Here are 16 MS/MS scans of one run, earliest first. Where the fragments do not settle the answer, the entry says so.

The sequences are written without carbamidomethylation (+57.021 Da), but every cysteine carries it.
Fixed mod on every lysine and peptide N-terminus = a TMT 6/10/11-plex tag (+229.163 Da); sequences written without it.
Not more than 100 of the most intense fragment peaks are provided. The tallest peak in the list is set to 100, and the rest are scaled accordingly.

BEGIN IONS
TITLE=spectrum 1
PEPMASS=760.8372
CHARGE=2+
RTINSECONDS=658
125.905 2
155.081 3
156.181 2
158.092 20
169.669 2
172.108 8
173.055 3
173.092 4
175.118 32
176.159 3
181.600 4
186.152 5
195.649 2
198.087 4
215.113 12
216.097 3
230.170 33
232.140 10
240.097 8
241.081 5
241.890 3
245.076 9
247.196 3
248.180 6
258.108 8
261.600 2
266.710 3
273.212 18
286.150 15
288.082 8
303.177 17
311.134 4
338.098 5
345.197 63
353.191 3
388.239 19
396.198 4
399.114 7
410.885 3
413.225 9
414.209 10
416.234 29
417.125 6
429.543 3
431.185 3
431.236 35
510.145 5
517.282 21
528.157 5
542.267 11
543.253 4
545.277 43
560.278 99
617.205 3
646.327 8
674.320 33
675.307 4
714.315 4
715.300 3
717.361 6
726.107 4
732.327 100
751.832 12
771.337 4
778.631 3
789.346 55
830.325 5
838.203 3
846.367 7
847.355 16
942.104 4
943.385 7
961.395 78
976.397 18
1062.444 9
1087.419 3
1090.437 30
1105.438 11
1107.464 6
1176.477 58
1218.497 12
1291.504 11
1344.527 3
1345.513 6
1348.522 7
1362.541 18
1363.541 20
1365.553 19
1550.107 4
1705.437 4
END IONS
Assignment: DAEEDGDEQAGR
Match confidence: confident
Calculated monoisotopic mass: 1519.6589 Da; Error: +0.6 ppm; Observed mass: 1519.660 Da
Annotated peaks:
mz,ion
158.092,y1-NH3
173.055,DG internal
175.118,y1
215.113,y2-NH3
230.170,whole tag
232.140,y2
240.097,EQ-H2O internal
245.076,ED internal
258.108,EQ internal
286.150,y3-NH3
288.082,DGD internal
303.177,y3
345.197,b1
388.239,a2
413.225,y4-H2O
414.209,y4-NH3
416.234,b2
417.125,EDGD internal
431.236,y4
517.282,a3
542.267,y5-H2O
543.253,y5-NH3
545.277,b3
560.278,y5
646.327,a4
674.320,b4
675.307,y6
714.315,y7-H2O
715.300,y7-NH3
732.327,y7
751.832,precursor-H2O²⁺
771.337,b5-H2O
789.346,b5
830.325,y8-NH3
846.367,b6
847.355,y8
943.385,b7-H2O
961.395,b7
976.397,y9
1062.444,a8
1087.419,y10-H2O
1090.437,b8
1105.438,y10
1176.477,y11
1218.497,b9

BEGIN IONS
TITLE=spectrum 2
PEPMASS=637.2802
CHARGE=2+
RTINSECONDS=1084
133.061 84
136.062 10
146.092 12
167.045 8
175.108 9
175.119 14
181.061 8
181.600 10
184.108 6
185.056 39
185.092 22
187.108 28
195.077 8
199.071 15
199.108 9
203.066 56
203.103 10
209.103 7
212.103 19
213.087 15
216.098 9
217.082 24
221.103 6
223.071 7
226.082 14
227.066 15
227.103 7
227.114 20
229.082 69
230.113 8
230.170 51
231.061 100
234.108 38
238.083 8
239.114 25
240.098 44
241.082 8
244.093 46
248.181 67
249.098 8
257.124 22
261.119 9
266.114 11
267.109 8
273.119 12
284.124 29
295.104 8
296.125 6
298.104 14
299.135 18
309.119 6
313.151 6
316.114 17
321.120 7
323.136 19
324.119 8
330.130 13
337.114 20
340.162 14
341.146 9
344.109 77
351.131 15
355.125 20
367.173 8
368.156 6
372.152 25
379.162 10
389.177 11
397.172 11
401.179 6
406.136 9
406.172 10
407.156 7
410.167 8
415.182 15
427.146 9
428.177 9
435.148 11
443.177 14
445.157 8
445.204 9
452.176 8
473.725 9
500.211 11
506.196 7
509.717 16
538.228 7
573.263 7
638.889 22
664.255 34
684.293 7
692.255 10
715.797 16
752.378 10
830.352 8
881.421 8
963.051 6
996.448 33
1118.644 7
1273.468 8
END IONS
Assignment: no reliable match
Observed mass: 1272.546 Da

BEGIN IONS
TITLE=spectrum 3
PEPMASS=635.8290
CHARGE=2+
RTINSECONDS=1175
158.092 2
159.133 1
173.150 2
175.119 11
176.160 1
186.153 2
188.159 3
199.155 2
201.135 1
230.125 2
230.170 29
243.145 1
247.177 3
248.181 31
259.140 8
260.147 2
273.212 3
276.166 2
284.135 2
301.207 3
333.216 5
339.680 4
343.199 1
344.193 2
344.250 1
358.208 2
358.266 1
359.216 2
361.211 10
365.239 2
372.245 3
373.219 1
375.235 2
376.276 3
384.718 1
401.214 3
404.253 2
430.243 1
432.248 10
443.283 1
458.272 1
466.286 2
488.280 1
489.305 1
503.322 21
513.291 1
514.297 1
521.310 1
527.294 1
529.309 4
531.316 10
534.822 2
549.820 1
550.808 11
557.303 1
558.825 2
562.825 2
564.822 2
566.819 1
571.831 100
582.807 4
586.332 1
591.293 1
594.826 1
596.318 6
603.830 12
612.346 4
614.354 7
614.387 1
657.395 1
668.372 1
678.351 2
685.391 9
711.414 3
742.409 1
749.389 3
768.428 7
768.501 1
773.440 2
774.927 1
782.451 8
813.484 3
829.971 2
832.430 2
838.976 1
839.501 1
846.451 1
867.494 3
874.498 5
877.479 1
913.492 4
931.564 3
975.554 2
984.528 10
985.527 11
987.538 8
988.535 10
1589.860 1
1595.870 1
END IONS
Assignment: MAVM(+15.99)AM(+15.99)VTR
Match confidence: confident
Calculated monoisotopic mass: 1269.6446 Da; Error: -0.9 ppm; Observed mass: 1269.643 Da
Annotated peaks:
mz,ion
158.092,y1-NH3
175.119,y1
230.170,whole tag
259.140,y2-NH3
276.166,y2
333.216,a1
358.208,y3-NH3
361.211,b1
375.235,y3
404.253,a2
432.248,b2
458.272,y4-CH4SO
503.322,a3
529.309,y5-CH4SO
531.316,b3
603.830,precursor-CH4SO²⁺
614.354,b4-CH4SO
678.351,b4
685.391,b5-CH4SO
749.389,b5
832.430,b6-CH4SO
846.451,y8-CH4SO

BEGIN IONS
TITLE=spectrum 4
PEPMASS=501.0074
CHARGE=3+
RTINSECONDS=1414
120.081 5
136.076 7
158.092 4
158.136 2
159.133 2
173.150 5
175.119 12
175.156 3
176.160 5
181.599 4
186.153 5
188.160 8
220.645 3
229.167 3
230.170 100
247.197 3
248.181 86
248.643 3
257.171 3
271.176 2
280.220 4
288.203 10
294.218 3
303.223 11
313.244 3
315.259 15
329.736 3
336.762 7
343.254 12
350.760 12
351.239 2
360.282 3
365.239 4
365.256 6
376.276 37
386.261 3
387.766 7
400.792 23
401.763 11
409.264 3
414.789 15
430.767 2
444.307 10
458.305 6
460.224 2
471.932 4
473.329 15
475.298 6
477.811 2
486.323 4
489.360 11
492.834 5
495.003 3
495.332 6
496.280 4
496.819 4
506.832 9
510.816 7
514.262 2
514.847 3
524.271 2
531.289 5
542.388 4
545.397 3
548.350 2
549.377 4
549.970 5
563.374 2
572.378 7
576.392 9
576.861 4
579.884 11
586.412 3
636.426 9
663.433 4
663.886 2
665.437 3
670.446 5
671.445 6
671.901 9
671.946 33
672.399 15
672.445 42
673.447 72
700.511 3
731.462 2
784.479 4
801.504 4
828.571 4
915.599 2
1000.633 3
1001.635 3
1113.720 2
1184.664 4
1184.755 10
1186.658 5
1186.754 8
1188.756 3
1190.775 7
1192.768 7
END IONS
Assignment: IKQPSLK
Match confidence: leaning
Alternative assignments: LKQSLPK, doubtful
Different peptides fit this precursor.
Observed mass: 1500.000 Da
Annotated peaks (first sequence):
mz,ion
230.170,whole tag
315.259,a1
343.254,b1
350.760,b2²⁺
376.276,y1
414.789,b3²⁺
489.360,y2
495.003,precursor-H2O³⁺
495.332,precursor-NH3³⁺
506.832,b5²⁺
563.374,b6²⁺
576.392,y3
579.884,y6²⁺
673.447,y4
700.511,b2
784.479,y5-NH3
801.504,y5
828.571,b3

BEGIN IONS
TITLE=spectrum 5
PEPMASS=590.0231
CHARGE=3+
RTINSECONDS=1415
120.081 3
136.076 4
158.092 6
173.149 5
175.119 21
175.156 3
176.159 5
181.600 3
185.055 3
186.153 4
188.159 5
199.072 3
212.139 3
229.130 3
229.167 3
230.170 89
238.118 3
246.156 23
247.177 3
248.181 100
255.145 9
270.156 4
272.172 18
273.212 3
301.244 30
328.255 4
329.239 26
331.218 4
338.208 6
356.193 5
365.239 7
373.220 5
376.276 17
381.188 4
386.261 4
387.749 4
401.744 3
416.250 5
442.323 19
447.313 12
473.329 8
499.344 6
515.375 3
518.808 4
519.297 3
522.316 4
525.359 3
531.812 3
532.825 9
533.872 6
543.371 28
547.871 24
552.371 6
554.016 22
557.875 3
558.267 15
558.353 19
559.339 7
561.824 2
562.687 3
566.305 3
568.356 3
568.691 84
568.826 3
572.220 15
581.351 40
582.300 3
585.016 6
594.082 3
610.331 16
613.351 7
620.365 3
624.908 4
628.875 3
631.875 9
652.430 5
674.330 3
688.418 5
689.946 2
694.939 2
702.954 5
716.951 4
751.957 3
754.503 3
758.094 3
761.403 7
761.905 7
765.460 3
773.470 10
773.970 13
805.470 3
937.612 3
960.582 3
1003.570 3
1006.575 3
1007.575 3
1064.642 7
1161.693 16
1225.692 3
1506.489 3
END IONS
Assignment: VLTPPKPGM(+15.99)TPR
Match confidence: fairly confident
Calculated monoisotopic mass: 1767.0483 Da; Error: -0.4 ppm; Observed mass: 1767.047 Da
Annotated peaks:
mz,ion
158.092,y1-NH3
175.119,y1
230.170,whole tag
255.145,y2-NH3
272.172,y2
301.244,a1
329.239,b1
356.193,y3-NH3
373.220,y3
442.323,b2
515.375,a3
525.359,b3-H2O
543.371,b3
547.871,b6²⁺
552.371,PPK internal
568.691,precursor-CH4SO³⁺
581.351,y9-CH4SO²⁺
610.331,y6-CH4SO
613.351,y9²⁺
624.908,b8²⁺
674.330,y6
1064.642,y8-CH4SO
1161.693,y9-CH4SO
1225.692,y9

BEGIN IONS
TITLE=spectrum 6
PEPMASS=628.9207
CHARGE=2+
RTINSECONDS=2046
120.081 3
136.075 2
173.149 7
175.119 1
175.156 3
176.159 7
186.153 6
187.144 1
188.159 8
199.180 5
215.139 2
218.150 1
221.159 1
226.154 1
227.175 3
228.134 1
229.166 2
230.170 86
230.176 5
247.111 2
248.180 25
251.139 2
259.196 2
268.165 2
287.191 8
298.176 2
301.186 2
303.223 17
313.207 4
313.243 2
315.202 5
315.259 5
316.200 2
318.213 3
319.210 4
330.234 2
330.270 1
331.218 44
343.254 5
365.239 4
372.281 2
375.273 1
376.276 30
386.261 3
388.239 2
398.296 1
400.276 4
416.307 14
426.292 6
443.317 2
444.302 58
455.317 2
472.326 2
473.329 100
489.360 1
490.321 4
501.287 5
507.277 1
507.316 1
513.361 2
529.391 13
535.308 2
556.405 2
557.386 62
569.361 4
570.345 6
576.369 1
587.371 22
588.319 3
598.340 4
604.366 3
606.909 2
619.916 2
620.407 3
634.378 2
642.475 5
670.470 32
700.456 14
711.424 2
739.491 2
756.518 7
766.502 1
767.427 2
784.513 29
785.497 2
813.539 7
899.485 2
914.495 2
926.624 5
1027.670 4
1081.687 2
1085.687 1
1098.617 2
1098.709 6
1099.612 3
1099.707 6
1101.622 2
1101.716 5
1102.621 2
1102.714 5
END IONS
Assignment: TLLLNPK
Match confidence: fairly confident
Calculated monoisotopic mass: 1255.8270 Da; Error: -0.1 ppm; Observed mass: 1255.827 Da
Annotated peaks:
mz,ion
199.180,LL-CO internal
227.175,LL internal
228.134,LN internal
230.170,whole tag
303.223,a1
331.218,b1
376.276,y1
416.307,a2
426.292,b2-H2O
444.302,b2
455.317,y2-H2O
473.329,y2
529.391,a3
557.386,b3
569.361,y3-H2O
570.345,y3-NH3
587.371,y3
619.916,precursor-H2O²⁺
620.407,precursor-NH3²⁺
642.475,a4
670.470,b4
700.456,y4
756.518,a5
766.502,b5-H2O
784.513,b5
813.539,y5
926.624,y6

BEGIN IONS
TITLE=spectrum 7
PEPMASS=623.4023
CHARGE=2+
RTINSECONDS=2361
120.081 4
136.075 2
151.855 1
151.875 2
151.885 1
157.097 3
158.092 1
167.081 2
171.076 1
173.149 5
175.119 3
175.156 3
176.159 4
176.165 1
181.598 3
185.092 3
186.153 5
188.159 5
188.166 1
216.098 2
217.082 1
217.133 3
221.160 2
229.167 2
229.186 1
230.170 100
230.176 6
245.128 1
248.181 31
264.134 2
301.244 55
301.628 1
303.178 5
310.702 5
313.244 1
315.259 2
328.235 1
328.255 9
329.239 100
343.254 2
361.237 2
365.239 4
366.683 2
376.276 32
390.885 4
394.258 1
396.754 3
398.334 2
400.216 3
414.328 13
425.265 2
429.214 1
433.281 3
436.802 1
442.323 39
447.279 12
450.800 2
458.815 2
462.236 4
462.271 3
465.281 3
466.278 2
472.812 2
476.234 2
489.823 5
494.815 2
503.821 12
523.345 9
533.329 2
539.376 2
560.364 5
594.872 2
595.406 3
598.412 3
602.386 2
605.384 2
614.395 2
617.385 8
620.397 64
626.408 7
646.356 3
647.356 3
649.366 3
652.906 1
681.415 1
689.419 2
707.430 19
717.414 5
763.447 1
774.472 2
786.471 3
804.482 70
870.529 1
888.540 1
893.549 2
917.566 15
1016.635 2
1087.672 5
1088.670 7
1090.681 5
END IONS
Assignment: VIPSPFK
Match confidence: fairly confident
Calculated monoisotopic mass: 1244.7898 Da; Error: +0.2 ppm; Observed mass: 1244.790 Da
Annotated peaks:
mz,ion
120.081,imm F
157.097,PS-CO internal
167.081,PS-H2O internal
185.092,PS internal
217.133,PF-CO internal
230.170,whole tag
245.128,PF internal
301.244,a1
329.239,b1
376.276,y1
414.328,a2
429.214,PSPF internal
442.323,b2
523.345,y2
539.376,b3
598.412,a4
602.386,y3-H2O
614.395,precursor-H2O²⁺
620.397,y3
626.408,b4
689.419,y4-H2O
707.430,y4
786.471,y5-H2O
804.482,y5
870.529,b6
917.566,y6

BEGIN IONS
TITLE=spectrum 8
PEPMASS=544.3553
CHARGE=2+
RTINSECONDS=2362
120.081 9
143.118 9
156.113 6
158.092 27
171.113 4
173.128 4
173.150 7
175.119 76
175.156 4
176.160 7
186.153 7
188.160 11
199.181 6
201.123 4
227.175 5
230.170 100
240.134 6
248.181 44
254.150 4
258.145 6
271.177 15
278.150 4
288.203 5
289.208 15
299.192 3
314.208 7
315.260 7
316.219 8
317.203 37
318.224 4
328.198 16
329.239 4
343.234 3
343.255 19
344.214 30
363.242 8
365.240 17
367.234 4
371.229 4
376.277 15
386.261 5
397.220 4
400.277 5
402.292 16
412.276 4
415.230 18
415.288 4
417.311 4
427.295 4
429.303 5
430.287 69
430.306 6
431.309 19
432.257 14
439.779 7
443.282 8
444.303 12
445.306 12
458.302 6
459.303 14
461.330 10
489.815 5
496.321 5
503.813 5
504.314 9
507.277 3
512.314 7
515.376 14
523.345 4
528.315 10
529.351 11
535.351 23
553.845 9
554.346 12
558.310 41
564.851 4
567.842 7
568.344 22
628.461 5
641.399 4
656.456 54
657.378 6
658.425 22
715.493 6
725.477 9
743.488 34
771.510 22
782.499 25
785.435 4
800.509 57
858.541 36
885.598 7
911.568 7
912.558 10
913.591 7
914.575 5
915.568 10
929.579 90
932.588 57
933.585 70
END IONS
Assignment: SLLLSGLR
Match confidence: leaning
Observed mass: 1086.696 Da
Annotated peaks:
mz,ion
158.092,y1-NH3
175.119,y1
230.170,whole tag
240.134,LSG-H2O internal
258.145,LSG internal
271.177,y2-NH3
288.203,y2
289.208,a1
314.208,LLS internal
317.203,b1
328.198,y3-NH3
371.229,LLSG internal
386.261,y7²⁺
402.292,a2
412.276,b2-H2O
415.230,y4-NH3
427.295,LLLS internal
430.287,b2
432.257,y4
515.376,a3
528.315,y5-NH3
535.351,precursor-H2O²⁺
628.461,a4
641.399,y6-NH3
656.456,b4
658.425,y6
715.493,a5
725.477,b5-H2O
743.488,b5
771.510,y7
782.499,b6-H2O
800.509,b6
885.598,a7
913.591,b7

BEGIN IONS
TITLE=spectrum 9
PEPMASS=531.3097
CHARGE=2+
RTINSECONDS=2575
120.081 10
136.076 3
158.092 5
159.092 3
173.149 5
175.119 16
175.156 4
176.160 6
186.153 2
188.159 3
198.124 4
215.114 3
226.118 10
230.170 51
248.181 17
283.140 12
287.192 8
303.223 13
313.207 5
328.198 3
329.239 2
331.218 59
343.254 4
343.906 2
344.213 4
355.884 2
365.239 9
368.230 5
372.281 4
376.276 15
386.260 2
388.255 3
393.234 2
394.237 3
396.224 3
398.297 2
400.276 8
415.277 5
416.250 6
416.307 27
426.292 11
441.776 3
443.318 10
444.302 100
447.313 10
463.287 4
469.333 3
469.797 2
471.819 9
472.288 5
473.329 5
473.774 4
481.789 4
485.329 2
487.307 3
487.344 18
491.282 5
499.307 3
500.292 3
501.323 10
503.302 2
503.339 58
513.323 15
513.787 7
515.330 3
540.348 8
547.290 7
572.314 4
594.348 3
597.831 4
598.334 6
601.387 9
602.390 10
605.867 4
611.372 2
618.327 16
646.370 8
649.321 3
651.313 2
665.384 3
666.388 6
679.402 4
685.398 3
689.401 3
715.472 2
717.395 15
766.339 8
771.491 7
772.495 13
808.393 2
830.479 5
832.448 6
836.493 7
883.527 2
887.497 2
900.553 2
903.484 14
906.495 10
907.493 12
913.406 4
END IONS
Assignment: WMAVLGR
Match confidence: fairly confident
Calculated monoisotopic mass: 1060.6055 Da; Error: -0.6 ppm; Observed mass: 1060.605 Da
Annotated peaks:
mz,ion
158.092,y1-NH3
159.092,imm W
175.119,y1
215.114,y2-NH3
230.170,whole tag
328.198,y3-NH3
388.255,a1
416.250,b1
515.330,y5
547.290,b2
618.327,b3
646.370,y6
689.401,a4
717.395,b4
830.479,b5
887.497,b6

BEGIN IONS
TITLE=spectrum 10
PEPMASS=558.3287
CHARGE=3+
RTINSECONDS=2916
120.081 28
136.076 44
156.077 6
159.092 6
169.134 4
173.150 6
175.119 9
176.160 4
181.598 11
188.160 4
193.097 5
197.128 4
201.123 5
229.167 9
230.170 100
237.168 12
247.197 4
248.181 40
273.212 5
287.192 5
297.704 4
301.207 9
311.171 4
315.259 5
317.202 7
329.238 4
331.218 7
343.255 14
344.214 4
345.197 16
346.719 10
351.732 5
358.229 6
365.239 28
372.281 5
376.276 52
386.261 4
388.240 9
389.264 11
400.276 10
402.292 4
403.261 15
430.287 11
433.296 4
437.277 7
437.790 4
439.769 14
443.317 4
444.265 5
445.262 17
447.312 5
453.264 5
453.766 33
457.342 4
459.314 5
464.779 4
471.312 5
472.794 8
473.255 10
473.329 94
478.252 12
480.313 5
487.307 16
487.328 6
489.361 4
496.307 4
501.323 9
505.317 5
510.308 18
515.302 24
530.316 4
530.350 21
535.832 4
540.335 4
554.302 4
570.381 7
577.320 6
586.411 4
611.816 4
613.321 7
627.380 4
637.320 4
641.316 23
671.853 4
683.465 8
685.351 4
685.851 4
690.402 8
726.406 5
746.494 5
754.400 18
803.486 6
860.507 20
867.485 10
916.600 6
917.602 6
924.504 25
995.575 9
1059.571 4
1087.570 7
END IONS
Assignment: TM(+15.99)YLLGYIPK
Match confidence: fairly confident
Calculated monoisotopic mass: 1671.9675 Da; Error: -2.0 ppm; Observed mass: 1671.964 Da
Annotated peaks:
mz,ion
136.076,imm Y
230.170,whole tag
237.168,y2²⁺
331.218,b1
376.276,y1
473.329,y2
478.252,b2
577.320,b3-CH4SO
586.411,y3
613.321,a3
641.316,b3
690.402,b4-CH4SO
726.406,a4
754.400,b4
803.486,b5-CH4SO
860.507,b6-CH4SO
867.485,b5
924.504,b6
1059.571,a7
1087.570,b7

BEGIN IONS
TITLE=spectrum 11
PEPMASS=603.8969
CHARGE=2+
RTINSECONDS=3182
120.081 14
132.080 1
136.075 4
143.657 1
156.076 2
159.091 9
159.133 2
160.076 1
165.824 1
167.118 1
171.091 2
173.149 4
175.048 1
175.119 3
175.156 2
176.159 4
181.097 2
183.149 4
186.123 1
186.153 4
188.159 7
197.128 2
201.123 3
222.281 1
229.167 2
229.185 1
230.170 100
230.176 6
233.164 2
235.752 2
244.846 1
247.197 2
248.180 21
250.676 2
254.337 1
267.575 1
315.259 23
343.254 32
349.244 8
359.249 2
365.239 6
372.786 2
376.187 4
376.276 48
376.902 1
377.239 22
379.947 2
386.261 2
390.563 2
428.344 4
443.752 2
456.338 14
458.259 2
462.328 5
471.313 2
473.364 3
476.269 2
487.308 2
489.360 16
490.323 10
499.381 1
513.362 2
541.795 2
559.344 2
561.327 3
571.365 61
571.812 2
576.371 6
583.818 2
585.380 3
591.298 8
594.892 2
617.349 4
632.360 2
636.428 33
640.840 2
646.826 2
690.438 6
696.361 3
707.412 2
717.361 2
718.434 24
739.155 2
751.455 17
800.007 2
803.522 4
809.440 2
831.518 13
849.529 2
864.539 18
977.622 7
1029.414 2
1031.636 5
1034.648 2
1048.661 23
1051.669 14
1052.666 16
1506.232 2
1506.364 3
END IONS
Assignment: no peptide assigned
Observed mass: 1205.779 Da

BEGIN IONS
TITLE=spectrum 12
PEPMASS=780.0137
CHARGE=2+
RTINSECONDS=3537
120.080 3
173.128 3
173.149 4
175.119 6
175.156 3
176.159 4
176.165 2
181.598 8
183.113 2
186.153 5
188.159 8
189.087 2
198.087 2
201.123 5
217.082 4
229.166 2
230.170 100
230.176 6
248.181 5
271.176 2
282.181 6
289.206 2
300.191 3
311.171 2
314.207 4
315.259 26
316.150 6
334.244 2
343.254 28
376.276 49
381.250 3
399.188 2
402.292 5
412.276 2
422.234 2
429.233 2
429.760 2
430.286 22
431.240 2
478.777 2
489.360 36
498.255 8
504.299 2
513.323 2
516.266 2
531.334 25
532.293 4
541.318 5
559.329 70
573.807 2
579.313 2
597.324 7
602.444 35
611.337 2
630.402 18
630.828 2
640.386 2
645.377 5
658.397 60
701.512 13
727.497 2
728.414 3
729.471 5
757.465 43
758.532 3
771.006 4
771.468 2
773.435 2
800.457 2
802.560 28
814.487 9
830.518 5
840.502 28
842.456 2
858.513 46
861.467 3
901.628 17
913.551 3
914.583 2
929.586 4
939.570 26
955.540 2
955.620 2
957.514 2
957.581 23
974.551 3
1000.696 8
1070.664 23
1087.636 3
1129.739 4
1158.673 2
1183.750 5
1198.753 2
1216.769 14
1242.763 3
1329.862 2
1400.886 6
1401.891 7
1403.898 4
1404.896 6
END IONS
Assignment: LSEVVTVILK
Match confidence: confident
Calculated monoisotopic mass: 1558.0111 Da; Error: +1.1 ppm; Observed mass: 1558.013 Da
Annotated peaks:
mz,ion
173.128,VT-CO internal
183.113,VT-H2O internal
189.087,SE-CO internal
201.123,VT internal
217.082,SE internal
230.170,whole tag
282.181,VVT-H2O internal
300.191,VVT internal
314.207,TVI internal
315.259,a1
316.150,SEV internal
343.254,b1
376.276,y1
402.292,a2
412.276,b2-H2O
429.233,EVVT internal
430.286,b2
489.360,y2
531.334,a3
541.318,b3-H2O
559.329,b3
602.444,y3
630.402,a4
640.386,b4-H2O
658.397,b4
701.512,y4
729.471,a5
757.465,b5
771.006,precursor-H2O²⁺
802.560,y5
830.518,a6
840.502,b6-H2O
858.513,b6
901.628,y6
929.586,a7
939.570,b7-H2O
957.581,b7
1000.696,y7
1070.664,b8
1129.739,y8
1183.750,b9
1198.753,y9-H2O
1216.769,y9

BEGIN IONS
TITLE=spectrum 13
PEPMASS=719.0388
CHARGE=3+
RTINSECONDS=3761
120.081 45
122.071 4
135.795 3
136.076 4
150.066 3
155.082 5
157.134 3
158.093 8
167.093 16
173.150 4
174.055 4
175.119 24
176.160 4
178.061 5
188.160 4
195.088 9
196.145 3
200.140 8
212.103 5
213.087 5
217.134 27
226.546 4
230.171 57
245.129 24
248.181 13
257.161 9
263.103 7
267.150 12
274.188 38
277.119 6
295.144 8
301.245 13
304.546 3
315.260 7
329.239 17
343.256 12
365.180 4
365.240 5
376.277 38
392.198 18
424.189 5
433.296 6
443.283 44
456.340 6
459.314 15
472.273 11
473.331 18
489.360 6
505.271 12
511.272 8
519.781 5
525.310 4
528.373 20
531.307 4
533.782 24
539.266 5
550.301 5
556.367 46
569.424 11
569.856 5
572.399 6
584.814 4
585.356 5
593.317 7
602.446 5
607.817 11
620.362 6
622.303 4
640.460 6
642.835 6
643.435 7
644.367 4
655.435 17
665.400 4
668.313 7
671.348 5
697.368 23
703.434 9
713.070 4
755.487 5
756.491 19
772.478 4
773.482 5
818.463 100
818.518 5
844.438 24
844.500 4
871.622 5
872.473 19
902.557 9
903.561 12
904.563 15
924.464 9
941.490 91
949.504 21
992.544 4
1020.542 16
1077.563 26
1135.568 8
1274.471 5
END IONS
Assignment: VNIFDMAGHPFFFEVR
Match confidence: confident
Calculated monoisotopic mass: 2154.0924 Da; Error: +1.0 ppm; Observed mass: 2154.095 Da
Annotated peaks:
mz,ion
120.081,imm F
158.093,y1-NH3
167.093,GH-CO internal
175.119,y1
195.088,GH internal
217.134,PF-CO internal
230.171,whole tag
245.129,PF internal
257.161,y2-NH3
263.103,FD internal
267.150,FF-CO internal
274.188,y2
277.119,FE internal
295.144,FF internal
301.245,a1
329.239,b1
392.198,PFF internal
424.189,FFE internal
443.283,b2
528.373,a3
539.266,PFFF internal
550.301,y4
556.367,b3
607.817,b9²⁺
668.313,PFFFE internal
697.368,y5
703.434,b4
818.463,b5
844.438,y6
924.464,y7-NH3
941.490,y7
949.504,b6
992.544,a7
1020.542,b7
1077.563,b8
1135.568,y9

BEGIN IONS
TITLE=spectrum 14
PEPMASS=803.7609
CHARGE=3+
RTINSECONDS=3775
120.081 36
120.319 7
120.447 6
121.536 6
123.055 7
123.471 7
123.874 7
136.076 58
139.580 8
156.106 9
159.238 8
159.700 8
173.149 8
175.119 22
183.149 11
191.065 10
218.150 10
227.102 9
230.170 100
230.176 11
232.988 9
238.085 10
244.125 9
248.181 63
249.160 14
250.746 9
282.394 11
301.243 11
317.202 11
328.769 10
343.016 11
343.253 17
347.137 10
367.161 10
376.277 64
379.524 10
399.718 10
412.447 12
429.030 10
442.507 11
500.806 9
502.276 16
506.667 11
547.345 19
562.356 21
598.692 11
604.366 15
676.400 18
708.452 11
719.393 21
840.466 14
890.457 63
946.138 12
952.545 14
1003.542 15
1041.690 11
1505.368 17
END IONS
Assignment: FGIGDGNLQYYLYNWK
Match confidence: confident
Calculated monoisotopic mass: 2408.2571 Da; Error: +1.6 ppm; Observed mass: 2408.261 Da
Annotated peaks:
mz,ion
120.081,imm F
136.076,imm Y
230.170,whole tag
376.277,y1
547.345,b3
562.356,y2
604.366,b4
676.400,y3
719.393,b5
890.457,b7
952.545,y5
1003.542,b8

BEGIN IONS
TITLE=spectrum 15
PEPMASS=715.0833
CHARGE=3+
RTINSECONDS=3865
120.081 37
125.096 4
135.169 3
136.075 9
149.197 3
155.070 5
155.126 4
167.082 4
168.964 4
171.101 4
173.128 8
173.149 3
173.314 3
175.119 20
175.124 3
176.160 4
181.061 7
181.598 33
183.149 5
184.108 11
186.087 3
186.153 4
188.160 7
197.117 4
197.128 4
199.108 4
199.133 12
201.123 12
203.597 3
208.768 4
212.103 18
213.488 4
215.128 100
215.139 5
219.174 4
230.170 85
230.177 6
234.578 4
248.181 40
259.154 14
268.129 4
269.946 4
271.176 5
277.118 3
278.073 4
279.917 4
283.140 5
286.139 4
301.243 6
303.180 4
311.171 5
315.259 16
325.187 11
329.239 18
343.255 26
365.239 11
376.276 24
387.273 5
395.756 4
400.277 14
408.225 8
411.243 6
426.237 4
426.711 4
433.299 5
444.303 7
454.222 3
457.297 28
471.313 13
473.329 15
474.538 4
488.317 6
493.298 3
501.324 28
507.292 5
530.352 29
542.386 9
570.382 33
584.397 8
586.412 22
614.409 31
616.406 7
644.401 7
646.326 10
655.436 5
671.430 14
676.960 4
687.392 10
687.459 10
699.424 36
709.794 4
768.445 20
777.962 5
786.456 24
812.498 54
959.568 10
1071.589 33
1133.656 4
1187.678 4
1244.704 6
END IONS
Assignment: VAGLESLGDLFPNLTVIR
Match confidence: confident
Calculated monoisotopic mass: 2142.2251 Da; Error: +1.4 ppm; Observed mass: 2142.228 Da
Annotated peaks:
mz,ion
120.081,imm F
175.119,y1
230.170,whole tag
271.176,y2-NH3
286.139,LGD internal
301.243,a1
325.187,PNL internal
329.239,b1
387.273,y3
400.277,b2
426.237,PNLT internal
457.297,b3
488.317,y4
542.386,a4
570.382,b4
671.430,a5
699.424,b5
768.445,b6-H2O
786.456,b6
812.498,y7
959.568,y8
1071.589,b9
1187.678,y10
1244.704,y11

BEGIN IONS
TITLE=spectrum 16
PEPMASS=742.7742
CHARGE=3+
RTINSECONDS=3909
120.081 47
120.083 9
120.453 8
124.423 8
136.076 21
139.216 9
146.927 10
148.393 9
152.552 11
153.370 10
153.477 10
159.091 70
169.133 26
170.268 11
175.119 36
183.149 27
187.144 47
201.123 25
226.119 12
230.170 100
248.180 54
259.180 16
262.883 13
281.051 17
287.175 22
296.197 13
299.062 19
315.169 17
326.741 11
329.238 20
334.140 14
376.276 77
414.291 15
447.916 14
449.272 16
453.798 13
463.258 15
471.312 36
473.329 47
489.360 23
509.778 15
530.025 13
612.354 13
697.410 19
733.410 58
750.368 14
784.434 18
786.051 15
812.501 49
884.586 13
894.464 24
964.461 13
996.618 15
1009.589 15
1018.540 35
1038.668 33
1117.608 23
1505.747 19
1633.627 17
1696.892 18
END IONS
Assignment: VAAFDLDGVLALPSIAGVLR
Match confidence: fairly confident
Calculated monoisotopic mass: 2225.2986 Da; Error: +1.0 ppm; Observed mass: 2225.301 Da
Annotated peaks:
mz,ion
120.081,imm F
175.119,y1
230.170,whole tag
329.238,b1
334.140,AFD internal
471.312,b3
733.410,b5
812.501,y8
996.618,y10
1018.540,b8
1117.608,b9

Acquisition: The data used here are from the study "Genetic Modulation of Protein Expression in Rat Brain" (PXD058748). Species of origin: Rattus norvegicus. The proteins had been digested by trypsin. Instrument: Orbitrap Fusion (fragmentation by HCD).